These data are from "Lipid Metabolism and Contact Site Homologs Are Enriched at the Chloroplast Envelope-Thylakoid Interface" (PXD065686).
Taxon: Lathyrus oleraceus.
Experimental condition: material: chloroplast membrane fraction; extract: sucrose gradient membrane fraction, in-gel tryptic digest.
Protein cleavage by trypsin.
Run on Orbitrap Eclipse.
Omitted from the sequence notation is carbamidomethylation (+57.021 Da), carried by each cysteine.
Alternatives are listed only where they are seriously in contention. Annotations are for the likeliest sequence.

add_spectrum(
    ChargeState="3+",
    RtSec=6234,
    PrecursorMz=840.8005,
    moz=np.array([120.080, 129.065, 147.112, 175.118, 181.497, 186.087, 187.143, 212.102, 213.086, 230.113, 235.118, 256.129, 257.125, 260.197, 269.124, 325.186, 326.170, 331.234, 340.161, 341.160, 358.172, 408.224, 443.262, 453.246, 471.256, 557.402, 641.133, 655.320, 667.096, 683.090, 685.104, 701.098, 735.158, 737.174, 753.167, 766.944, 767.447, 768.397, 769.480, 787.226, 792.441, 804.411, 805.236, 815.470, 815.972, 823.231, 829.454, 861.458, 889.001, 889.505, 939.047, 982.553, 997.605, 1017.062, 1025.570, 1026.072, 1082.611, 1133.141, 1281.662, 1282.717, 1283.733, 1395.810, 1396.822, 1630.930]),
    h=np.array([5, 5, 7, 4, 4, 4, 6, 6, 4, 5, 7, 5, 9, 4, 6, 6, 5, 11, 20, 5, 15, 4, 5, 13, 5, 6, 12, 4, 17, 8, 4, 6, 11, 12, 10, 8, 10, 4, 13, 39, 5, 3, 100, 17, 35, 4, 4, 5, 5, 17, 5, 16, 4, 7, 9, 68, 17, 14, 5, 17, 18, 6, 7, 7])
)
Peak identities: y1 (147.112); y2 (260.197); y3 (331.234); y5 (557.402); y7 (769.480); y13 (1395.810); y14 2+ (766.944); y15 2+ (815.470); y16 2+ (889.001); y19 2+ (1025.570); b2 (129.065); b3 (257.125); b4 (358.172); b5 (471.256); y19-NH3 2+ (1017.062); b4-H2O (340.161); b5-H2O (453.246); a5 (443.262); int. NLP (325.186); int. LPD (326.170); F immonium (120.080); y14 2+ iso1 (767.447); y13 iso1 (1396.822)
Assignment: AGQTISSVFPHLGTQNLPDLIAIK
Chance of being right: 99%
Calculated monoisotopic mass: 2519.3748 Da
Explained intensity: 27%
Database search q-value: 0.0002
Species: Pisum sativum
Observed mass: 2519.380 Da